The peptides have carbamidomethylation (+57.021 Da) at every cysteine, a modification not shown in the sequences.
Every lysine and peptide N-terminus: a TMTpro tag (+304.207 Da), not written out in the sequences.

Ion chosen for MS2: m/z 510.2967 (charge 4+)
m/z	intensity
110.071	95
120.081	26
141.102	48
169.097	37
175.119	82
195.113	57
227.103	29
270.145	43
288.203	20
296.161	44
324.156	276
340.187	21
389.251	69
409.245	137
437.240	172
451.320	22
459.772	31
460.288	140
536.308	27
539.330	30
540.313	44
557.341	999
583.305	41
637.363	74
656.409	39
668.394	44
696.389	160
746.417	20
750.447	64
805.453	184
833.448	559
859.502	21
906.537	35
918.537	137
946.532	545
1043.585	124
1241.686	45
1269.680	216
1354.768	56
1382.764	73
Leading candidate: DYLHLPPEIVPATLR
Assignment confidence: almost certain, 99%
Could also be: none
Molecular formula: C89[13C]7H153N21[15N]2O25
Share of listed intensity explained: 90%
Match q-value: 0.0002
Residues whose order the peaks leave open: P7-E8
Assigned peaks: {"imm(H)": 110.071, "internal PA-CO": 141.102, "internal PA": 169.097, "y1": 175.119, "internal PP": 195.113, "internal PE": 227.103, "internal PAT": 270.145, "y2": 288.203, "internal PPE": 324.156, "internal PEI": 340.187, "y3": 389.251, "internal LPPE": 437.240, "y4": 460.288, "internal PPEIV": 536.308, "y5-H2O": 539.330, "y14+++": 540.313, "y5": 557.341, "b2": 583.305, "y6": 656.409, "a3": 668.394, "b3": 696.389, "a4": 805.453, "b4": 833.448, "a5": 918.537, "b5": 946.532, "b6": 1043.585, "a8": 1241.686, "b8": 1269.680, "a9": 1354.768, "b9": 1382.764}

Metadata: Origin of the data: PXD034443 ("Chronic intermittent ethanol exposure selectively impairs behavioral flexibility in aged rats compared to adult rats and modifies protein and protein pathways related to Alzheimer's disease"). Sample organism: Rattus norvegicus. Conditions of this sample: material: hippocampus; time: young adult (8 weeks old at start); tmt mix: ethanol gavage and water gavage rats; fraction: 7. Digestion: trypsin. Spectra were acquired on Q Exactive HF.